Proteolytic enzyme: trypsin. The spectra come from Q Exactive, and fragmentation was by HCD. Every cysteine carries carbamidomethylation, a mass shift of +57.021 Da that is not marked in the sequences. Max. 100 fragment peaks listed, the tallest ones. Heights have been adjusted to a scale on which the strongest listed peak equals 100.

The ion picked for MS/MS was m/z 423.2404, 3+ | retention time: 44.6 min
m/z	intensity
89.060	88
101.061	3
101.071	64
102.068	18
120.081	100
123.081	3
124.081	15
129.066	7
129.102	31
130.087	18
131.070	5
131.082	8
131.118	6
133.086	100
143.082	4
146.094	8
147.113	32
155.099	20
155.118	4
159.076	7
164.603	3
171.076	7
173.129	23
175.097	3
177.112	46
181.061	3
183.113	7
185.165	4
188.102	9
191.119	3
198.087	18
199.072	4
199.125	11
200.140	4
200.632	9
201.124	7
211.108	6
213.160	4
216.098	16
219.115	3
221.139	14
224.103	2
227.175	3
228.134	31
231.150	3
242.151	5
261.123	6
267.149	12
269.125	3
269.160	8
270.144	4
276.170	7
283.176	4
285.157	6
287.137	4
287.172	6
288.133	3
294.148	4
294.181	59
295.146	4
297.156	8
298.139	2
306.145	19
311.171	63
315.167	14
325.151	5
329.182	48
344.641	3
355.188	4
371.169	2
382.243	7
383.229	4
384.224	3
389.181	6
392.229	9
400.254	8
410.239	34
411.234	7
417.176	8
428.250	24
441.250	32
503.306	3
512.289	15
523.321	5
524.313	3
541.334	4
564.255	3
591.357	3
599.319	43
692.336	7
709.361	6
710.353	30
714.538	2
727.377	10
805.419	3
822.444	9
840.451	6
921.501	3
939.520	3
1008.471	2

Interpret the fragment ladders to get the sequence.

The precursor appears at m/z 423.2404 with charge 3+; its neutral mass is 1266.699 Da.

Take water plus a proton (19.018) as the start and read the y series from the C-terminus:
y1 147.113: +128.095 = K
y2 294.181: +147.068 = F
y3 441.250: +147.069 = F
y4 512.289: +71.039 = A
y5 599.319: +87.030 = S
y6 727.377: +128.058 = Q
Spacing between the final y ion and MH+: 540.33 = a gap, not read here

b ions, from the N-terminus, starting at a proton (1.007):
b2 228.134: +227.127 = a mass that would fit A + R, or L/I + N, or Q + V
b3 329.182: +101.048 = T
b4 428.250: +99.068 = V
b5 541.334: +113.084 = L/I

These steps get as far as <227.127>TVLQSAFFK, leaving the gaps open. Mass does not tell L from I, so L stands for either.

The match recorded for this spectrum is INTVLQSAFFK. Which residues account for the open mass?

227.127 Da is IN, whose residues add up to 227.127.
The peptide's calculated mass is 1266.697 Da.

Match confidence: very high
Peak identities: Imm-Q = 101.071, Imm-F = 120.081, y1-H2O+ = 129.102, y1-NH3+ = 130.087, internal SA-CO = 131.082, y1+ = 147.113, internal SA = 159.076, internal TV-CO = 173.129, internal TV-H2O = 183.113, internal VL-CO = 185.165, internal NT-CO = 188.102, internal NT-H2O = 198.087, a2+ = 200.140, internal TV = 201.124, b2-NH3+ = 211.108, internal VL = 213.160, internal NT = 216.098, b2+ = 228.134, internal LQ = 242.151, internal FF-CO = 267.149, internal QSA-H2O = 269.125, y2-H2O+ = 276.170, internal QSA = 287.137, internal SAF-H2O = 288.133, y2+ = 294.181, internal FF = 295.146, internal NTV-H2O = 297.156, internal SAF = 306.145, b3-H2O+ = 311.171, internal NTV = 315.167, b3+ = 329.182, y6-H2O++ = 355.188, a4+ = 400.254, b4-H2O+ = 410.239, b4+ = 428.250, y3+ = 441.250, y4+ = 512.289, b5-H2O+ = 523.321, b5-NH3+ = 524.313, b5+ = 541.334, y5+ = 599.319, y6-H2O+ = 709.361, y6-NH3+ = 710.353, y6+ = 727.377, y7-H2O+ = 822.444